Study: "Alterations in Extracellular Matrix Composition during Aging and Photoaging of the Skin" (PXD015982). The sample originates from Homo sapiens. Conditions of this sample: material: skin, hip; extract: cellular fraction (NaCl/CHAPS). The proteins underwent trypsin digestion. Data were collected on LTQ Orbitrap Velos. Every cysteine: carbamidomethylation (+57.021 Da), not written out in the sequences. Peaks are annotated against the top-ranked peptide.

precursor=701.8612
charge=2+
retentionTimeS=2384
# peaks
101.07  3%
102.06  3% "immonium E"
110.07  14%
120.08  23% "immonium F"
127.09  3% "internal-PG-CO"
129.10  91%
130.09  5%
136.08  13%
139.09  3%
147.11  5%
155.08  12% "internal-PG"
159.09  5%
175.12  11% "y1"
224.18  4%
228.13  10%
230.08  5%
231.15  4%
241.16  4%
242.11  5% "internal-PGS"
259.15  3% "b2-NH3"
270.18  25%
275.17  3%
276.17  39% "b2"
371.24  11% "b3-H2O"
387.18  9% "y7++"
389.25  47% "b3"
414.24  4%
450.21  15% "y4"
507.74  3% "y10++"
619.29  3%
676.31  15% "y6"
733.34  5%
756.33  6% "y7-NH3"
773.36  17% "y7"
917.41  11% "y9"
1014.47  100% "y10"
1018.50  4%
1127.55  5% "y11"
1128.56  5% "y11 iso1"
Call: FKIPGSPPESMGR (prob. 0.99)
Mods: none
Monoisotopic mass: 1401.7075 Da
Precursor error: +0.3 ppm
Share of listed intensity explained: 62%
Backbone bonds with an ion: 7 of 12
Protein: Rab GDP dissociation inhibitor beta (GDI2, P50395)
Protein positions: 56-68
Protein's organism: Homo sapiens
Measured neutral mass: 1401.708 Da
Order not fixed by the main ion series: F1-K2, G5-S6, P8-E9, S10-G12